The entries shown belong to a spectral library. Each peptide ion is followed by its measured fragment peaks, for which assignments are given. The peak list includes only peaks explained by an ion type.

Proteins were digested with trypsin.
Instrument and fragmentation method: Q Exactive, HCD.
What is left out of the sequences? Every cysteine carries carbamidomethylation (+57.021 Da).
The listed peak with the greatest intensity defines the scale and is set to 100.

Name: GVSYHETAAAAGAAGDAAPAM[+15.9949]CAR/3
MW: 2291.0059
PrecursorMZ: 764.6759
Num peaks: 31
129.0658 8 int(AG)
143.0815 10 int(AA)
175.1192 9 y1+
200.1023 15 int(AAG)
244.0925 19 int(AGD)
271.1399 9 int(AAAG)
315.1296 12 int(AAGD)
329.1588 9 y6-CH4SO++
361.1589 41 y6++
494.2293 16 b10++
529.7474 15 b11++
544.2534 14 b5+
558.2585 45 b12++
593.7775 14 b13++
624.2570 9 y5+
657.3127 76 y6-CH4SO+
721.3107 100 y6+
728.3483 23 y7-CH4SO+
792.3464 28 y7+
799.3848 22 y8-CH4SO+
845.3796 10 b8+
863.3867 18 y8+
914.4109 12 y9-CH4SO+
916.4146 25 b9+
971.4387 31 y10-CH4SO+
978.4116 9 y9+
987.4526 26 b10+
1035.4425 26 y10+
1058.4951 16 b11+
1115.5092 22 b12+
1186.5461 8 b13+
Match probability: 99%

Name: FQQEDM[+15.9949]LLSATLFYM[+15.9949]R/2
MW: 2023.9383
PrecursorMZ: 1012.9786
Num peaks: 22
120.0808 100 Imm-F
136.0755 17 Imm-Y
175.1189 21 y1+
258.1073 16 int(QE)
276.1332 58 b2+
322.1535 14 y2+
404.1913 23 b3+
421.2162 17 y3-CH4SO+
485.2173 26 y3+
568.2867 24 y4-CH4SO+
632.2843 23 y4+
681.3705 11 y5-CH4SO+
846.4177 23 y6+
853.4587 31 y7-CH4SO+
917.4508 21 y7+
940.4869 78 y8-CH4SO+
1004.4810 57 y8+
1053.5743 51 y9-CH4SO+
1117.5800 27 y9+
1166.6460 20 y10-CH4SO+
1230.6530 13 y10+
1557.7574 10 y13-CH4SO+
Match probability: 99%

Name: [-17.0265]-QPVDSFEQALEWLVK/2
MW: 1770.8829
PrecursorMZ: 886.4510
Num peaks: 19
129.1016 25 y1-H2O+
130.0859 42 y1-NH3+
147.1126 100 y1+
203.0665 27 int(DS)
209.0910 47 b2+
246.1794 52 y2+
280.1646 46 a3+
359.2628 29 y3+
423.1855 73 b4+
492.2076 84 b5-H2O+
510.2191 59 b5+
545.3400 59 y4+
639.2683 28 b6-H2O+
674.3818 41 y5+
787.4647 29 y6+
858.5085 42 y7+
985.4184 49 b9+
1097.5779 23 y9-H2O+
1115.5958 41 y9+
Match probability: 99%

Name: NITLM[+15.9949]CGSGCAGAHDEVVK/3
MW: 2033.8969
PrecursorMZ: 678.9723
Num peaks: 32
110.0713 6 Imm-H
129.1023 14 y1-H2O+
130.0863 12 y1-NH3+
147.1128 24 y1+
187.1441 22 int(IT-CO)
197.1287 5 int(IT-H2O)
200.1390 100 a2+
215.1385 8 int(IT)
218.0578 5 int(CG)
228.1335 31 b2+
246.1807 10 y2+
308.0713 8 int(M[+15.9949]C)
311.1700 18 b3-H2O+
329.1811 10 b3+
424.2565 5 b4-H2O+
474.2914 8 y4+
589.3170 8 y5+
615.2924 4 y12++
643.7892 9 y13++
723.8095 18 b14++
726.3708 10 y6+
765.3242 11 y15-CH4SO++
797.3155 11 y15++
853.8695 4 y16++
854.4393 19 y8+
904.3932 4 y17++
925.4680 10 y9+
1085.4906 4 y10+
1142.5111 8 y11+
1229.5444 5 y12+
1286.5685 10 y13+
1446.5936 8 b14+
Match probability: 99%